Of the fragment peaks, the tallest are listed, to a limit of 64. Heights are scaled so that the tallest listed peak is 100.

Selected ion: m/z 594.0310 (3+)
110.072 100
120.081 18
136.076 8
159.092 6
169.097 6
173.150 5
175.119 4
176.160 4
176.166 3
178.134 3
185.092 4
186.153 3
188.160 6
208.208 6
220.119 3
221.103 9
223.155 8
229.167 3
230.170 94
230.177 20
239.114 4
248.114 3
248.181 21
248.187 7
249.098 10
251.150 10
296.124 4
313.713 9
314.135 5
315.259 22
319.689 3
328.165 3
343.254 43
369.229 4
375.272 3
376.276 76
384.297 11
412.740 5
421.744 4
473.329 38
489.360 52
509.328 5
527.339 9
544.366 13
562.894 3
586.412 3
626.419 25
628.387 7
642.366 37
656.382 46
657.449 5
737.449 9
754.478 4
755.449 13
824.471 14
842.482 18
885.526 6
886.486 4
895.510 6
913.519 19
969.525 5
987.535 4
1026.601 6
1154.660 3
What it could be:
  [+229.1629]-LPSEVSALQHLK[+229.1629] | 0.99
Mods: a TMT 6/10/11-plex tag on the N-terminus and a TMT 6/10/11-plex tag on K12
Error: +2.9 ppm
Explained intensity: 67%
Cleavages seen: 10 of 11
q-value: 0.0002
Source protein: Leucine-rich repeat-containing protein 20 (LRRC20, Q8TCA0)
Protein positions: 89-100
Species: Homo sapiens
Precursor neutral mass: 1779.071 Da
Residues the ladder does not order: P2-S3
Ions assigned:
110.072 100 immonium H
120.081 18 ?
136.076 8 ?
159.092 6 ?
169.097 6 ?
173.150 5 ?
175.119 4 ?
176.160 4 ?
176.166 3 ?
178.134 3 ?
185.092 4 internal PS
186.153 3 ?
188.160 6 ?
208.208 6 ?
220.119 3 ?
221.103 9 ?
223.155 8 internal HL-28
229.167 3 ?
230.170 94 intact tag
230.177 20 ?
239.114 4 ?
248.114 3 ?
248.181 21 ?
248.187 7 ?
249.098 10 ?
251.150 10 internal HL
296.124 4 internal PSE-18
313.713 9 y(3)^2+
314.135 5 internal PSE
315.259 22 a(1)
319.689 3 ?
328.165 3 ?
343.254 43 b(1)
369.229 4 y(4)-17^2+
375.272 3 ?
376.276 76 y(1)
384.297 11 ?
412.740 5 ?
421.744 4 ?
473.329 38 ?
489.360 52 y(2)
509.328 5 b(3)-18
527.339 9 b(3)
544.366 13 ?
562.894 3 ?
586.412 3 ?
626.419 25 y(3)
628.387 7 a(4)
642.366 37 ?
656.382 46 b(4)
657.449 5 ?
737.449 9 ?
754.478 4 y(4)
755.449 13 b(5)
824.471 14 b(6)-18
842.482 18 b(6)
885.526 6 a(7)
886.486 4 ?
895.510 6 b(7)-18
913.519 19 b(7)
969.525 5 ?
987.535 4 ?
1026.601 6 b(8)
1154.660 3 b(9)

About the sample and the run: Taxon: Homo sapiens. Experimental condition: run type: fraction series; material: cells; fraction: 8. Enzymatic digestion was performed using trypsin. The peptide ions were fragmented by HCD; the mass spectrometer was Q Exactive HF.